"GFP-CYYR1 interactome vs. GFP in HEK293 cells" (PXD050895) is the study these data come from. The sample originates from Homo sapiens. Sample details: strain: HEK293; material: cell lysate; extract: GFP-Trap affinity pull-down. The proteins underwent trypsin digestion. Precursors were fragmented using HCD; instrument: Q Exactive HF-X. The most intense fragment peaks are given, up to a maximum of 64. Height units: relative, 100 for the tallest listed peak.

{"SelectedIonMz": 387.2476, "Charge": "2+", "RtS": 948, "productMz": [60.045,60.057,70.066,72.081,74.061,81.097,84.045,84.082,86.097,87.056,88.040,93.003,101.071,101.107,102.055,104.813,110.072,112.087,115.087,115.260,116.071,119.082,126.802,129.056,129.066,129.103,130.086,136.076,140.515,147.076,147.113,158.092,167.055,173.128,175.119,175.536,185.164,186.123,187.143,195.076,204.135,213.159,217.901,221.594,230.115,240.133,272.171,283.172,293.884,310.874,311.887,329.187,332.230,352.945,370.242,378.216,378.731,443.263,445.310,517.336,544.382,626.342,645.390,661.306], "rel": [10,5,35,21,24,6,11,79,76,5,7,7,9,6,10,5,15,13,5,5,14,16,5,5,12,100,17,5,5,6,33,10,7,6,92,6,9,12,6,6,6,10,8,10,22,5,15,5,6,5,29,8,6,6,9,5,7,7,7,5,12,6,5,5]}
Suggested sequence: TQVLGKK
ID confidence: 85%
Not ruled out: something unlisted (confidence 15%)
Chemical formula: C34H64N10O10
Explained intensity: 47%
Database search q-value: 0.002
From protein: Phosphorylated adapter RNA export protein (PHAX, Q9H814)
Species: Homo sapiens
Measured neutral mass: 772.481 Da
Residues whose order the peaks leave open: T1-Q2, G5-K6
Peak labels: Imm-V (72.081); a1 (74.061); Imm-Q-NH3 (84.045); Imm-K-NH3 (84.082); Imm-L/I (86.097); Imm-Q (101.071); Imm-K (101.107); y1-H2O (129.103); y1-NH3 (130.086); y1 (147.113); b2 (230.115); b3 (329.187); y3 (332.230); parent-NH3(2+) (378.731); y4 (445.310); y5 (544.382)